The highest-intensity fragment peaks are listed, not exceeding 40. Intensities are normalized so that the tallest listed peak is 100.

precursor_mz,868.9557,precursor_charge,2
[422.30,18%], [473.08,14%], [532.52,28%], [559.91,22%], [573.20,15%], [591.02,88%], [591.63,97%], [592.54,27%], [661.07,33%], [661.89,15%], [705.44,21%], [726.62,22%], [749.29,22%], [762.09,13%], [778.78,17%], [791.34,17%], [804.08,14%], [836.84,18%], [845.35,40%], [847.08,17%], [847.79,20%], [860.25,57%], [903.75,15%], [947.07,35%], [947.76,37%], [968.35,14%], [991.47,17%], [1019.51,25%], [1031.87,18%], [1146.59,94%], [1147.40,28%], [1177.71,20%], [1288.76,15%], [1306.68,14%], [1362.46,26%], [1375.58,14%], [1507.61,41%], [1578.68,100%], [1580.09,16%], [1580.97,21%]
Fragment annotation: 591.63 = y3 +SQK(+229.16), 947.76 = y6 +IQD, 1177.71 = y8 +TE, 1306.68 = y9 +E, 1146.59 = b8, 1288.76 = y9-H2O, 532.52 = a3, 860.25 = p-H2O^2, 592.54 = y3 iso1, 1147.40 = b8 iso1
Candidate peptides:
- (+229.16)-NSETEIQDSQK(+229.16): 99%
Modified residues: a TMT 6/10/11-plex tag on the N-terminus and a TMT 6/10/11-plex tag on K11 | Formula: C66[13C]8H123N17[15N]2O28 | Mass error: -1.5 ppm | Share of listed intensity explained: 35% | Bond coverage: 4 of 10 | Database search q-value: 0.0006 | From protein: N-acetyltransferase ESCO1 (ESCO1, Q5FWF5) | Species: Homo sapiens | Neutral mass: 1735.897 Da | Order not shown by the fragments: N1-S2, T4-E5, I6-D8, S9-K11

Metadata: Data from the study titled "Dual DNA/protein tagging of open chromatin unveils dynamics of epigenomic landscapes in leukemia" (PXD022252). Species: Homo sapiens. The sample: material: nuclear lysate; extract: streptavidin enrichment of biotin-tagged chromatin proteins. Digestion: trypsin. The instrument in this experiment was LTQ Orbitrap; ions were fragmented by CID. Fragment masses are of low resolution, good to about 0.5 m/z.